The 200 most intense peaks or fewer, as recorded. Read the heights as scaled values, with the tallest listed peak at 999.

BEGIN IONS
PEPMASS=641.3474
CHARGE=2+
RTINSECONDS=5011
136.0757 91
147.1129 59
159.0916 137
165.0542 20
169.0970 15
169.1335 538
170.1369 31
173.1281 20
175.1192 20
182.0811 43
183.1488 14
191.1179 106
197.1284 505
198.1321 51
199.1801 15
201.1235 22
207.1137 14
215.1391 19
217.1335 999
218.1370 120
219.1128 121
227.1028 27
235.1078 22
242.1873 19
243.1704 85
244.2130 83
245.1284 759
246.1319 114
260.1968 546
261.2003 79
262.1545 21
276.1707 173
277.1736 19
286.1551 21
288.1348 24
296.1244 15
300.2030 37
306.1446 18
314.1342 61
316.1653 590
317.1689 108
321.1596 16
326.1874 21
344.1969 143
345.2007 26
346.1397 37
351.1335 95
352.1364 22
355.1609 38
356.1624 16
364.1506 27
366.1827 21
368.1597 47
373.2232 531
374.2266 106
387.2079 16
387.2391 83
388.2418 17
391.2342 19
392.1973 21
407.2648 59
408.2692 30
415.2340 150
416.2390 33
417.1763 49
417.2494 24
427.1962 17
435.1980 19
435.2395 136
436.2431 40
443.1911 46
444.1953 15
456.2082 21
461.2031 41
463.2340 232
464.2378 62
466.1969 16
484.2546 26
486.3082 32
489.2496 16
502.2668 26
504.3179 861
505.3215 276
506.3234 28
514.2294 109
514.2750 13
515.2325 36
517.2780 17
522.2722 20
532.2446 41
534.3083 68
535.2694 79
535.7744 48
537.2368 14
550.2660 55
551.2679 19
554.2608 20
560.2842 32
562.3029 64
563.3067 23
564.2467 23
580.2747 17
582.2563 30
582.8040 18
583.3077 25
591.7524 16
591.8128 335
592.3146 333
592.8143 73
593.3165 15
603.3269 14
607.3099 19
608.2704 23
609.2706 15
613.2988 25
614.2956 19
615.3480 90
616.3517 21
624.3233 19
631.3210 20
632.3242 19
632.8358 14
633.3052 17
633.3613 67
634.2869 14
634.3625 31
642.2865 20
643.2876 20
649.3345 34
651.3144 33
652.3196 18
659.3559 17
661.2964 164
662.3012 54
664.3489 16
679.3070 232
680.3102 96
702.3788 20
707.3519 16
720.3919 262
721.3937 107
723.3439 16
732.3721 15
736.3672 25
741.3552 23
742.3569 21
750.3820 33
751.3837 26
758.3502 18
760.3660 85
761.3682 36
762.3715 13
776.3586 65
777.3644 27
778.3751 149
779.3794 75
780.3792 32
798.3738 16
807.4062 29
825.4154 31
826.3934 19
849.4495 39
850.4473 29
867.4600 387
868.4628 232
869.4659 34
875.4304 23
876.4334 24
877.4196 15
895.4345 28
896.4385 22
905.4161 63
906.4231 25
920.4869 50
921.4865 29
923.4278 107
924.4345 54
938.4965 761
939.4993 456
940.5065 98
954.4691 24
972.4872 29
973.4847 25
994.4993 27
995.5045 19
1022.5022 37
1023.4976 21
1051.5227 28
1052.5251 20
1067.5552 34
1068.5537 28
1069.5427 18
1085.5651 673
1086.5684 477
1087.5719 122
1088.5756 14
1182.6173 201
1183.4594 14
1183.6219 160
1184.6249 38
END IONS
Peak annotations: a2 at 169.1335 | a2 isotope at 170.1369 | FA-CO internal at 191.1179 | b2 at 197.1284 | b2 isotope at 198.1321 | FS-CO internal at 207.1137 | PF-CO internal at 217.1335 | PF-CO internal isotope at 218.1370 | FA internal at 219.1128 | EP internal at 227.1028 | FS internal at 235.1078 | y2-H2O at 242.1873 | y2-NH3 at 243.1704 | PF internal at 245.1284 | PF internal isotope at 246.1319 | y2 at 260.1968 | y2 isotope at 261.2003 | FK internal at 276.1707 | FK internal isotope at 277.1736 | AFS-H2O internal at 288.1348 | SEP-H2O internal at 296.1244 | AFS internal at 306.1446 | SEP internal at 314.1342 | PFA internal at 316.1653 | PFA internal isotope at 317.1689 | b3-H2O at 326.1874 | b3 at 344.1969 | b3 isotope at 345.2007 | FSE-H2O internal at 346.1397 | FSE internal at 364.1506 | FAF internal at 366.1827 | PFK internal at 373.2232 | PFK internal isotope at 374.2266 | a4 at 387.2391 | a4 isotope at 388.2418 | y3 at 407.2648 | y3 isotope at 408.2692 | b4 at 415.2340 | b4 isotope at 416.2390 | FSEP internal at 461.2031 | PFAF internal at 463.2340 | PFAF internal isotope at 464.2378 | y4-H2O at 486.3082 | EPFK internal at 502.2668 | y4 at 504.3179 | y4 isotope at 505.3215 | y4 2nd isotope at 506.3234 | a5 at 534.3083 | PFAFS internal at 550.2660 | PFAFS internal isotope at 551.2679 | b5 at 562.3029 | b5 isotope at 563.3067 | y10-H2O²⁺ at 582.8040 | y10-H2O²⁺ isotope at 583.3077 | y10²⁺ at 591.8128 | y10²⁺ isotope at 592.3146 | y10²⁺ 2nd isotope at 592.8143 | y10²⁺ 3rd isotope at 593.3165 | y5-H2O at 615.3480 | y5-H2O isotope at 616.3517 | b6-H2O at 631.3210 | p-NH3²⁺ at 632.8358 | y5 at 633.3613 | y5 isotope at 634.3625 | b6 at 649.3345 | PFAFSE internal at 679.3070 | PFAFSE internal isotope at 680.3102 | y6-H2O at 702.3788 | y6 at 720.3919 | y6 isotope at 721.3937 | a7 at 750.3820 | a7 isotope at 751.3837 | b7-H2O at 760.3660 | b7-H2O isotope at 761.3682 | b7-H2O 2nd isotope at 762.3715 | b7 at 778.3751 | b7 isotope at 779.3794 | b7 2nd isotope at 780.3792 | y7-H2O at 849.4495 | y7-H2O isotope at 850.4473 | y7 at 867.4600 | y7 isotope at 868.4628 | y7 2nd isotope at 869.4659 | b8 at 875.4304 | b8 isotope at 876.4334 | y8-H2O at 920.4869 | y8-H2O isotope at 921.4865 | y8 at 938.4965 | y8 isotope at 939.4993 | y8 2nd isotope at 940.5065 | a9 at 994.4993 | a9 isotope at 995.5045 | b9 at 1022.5022 | b9 isotope at 1023.4976 | y9-H2O at 1067.5552 | y9-H2O isotope at 1068.5537 | y9 at 1085.5651 | y9 isotope at 1086.5684 | y9 2nd isotope at 1087.5719 | y9 3rd isotope at 1088.5756 | y10 at 1182.6173 | y10 isotope at 1183.6219 | y10 2nd isotope at 1184.6249
Candidates, best first:
#1 VPFAFSEPFKL (firm)
Mods: none
Chemical formula: C65H92N12O15
Precursor error: -0.2 ppm
Share of listed intensity explained: 82%
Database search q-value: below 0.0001
Source protein: Uncharacterized protein (EHI_020350, C4M7U7)
Protein positions: 215-225
Protein's organism: Entamoeba histolytica
Residues whose order the peaks leave open: K10-L11

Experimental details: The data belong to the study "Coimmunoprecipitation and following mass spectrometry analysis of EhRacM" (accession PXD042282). Biological source: Entamoeba histolytica HM-1:IMSS. Sample details: strain: HM-1:IMSS; material: trophozoites; genotype: empty vector (pEhEx-HA mock); treatment: DSP crosslinking; medium: BIS medium; extract: anti-HA co-immunoprecipitation eluate. Proteolytic enzyme: trypsin. Data acquired on Orbitrap Fusion Lumos.